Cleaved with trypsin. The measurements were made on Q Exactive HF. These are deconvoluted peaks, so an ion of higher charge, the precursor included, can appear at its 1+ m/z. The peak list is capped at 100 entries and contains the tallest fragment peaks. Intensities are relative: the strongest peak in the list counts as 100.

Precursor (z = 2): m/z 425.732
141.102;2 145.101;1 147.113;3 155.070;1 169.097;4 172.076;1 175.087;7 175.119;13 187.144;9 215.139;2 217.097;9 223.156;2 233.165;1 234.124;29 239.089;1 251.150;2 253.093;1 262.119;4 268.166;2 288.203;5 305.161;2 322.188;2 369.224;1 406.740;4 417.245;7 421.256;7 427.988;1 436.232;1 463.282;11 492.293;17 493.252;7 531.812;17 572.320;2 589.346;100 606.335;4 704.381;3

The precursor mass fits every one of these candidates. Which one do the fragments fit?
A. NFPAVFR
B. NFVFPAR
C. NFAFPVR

Choice A (NFPAVFR).

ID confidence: 99%
Assignments:
  589.346 y5+
  234.124 a2+
  492.293 y4+
  175.119 y1+
  421.256 y3+
  169.097 int PA
  262.119 b2+
  141.102 int PA-CO
  268.166 int PAV
  572.320 y5-NH3+
  322.188 y2+
  305.161 y2-NH3+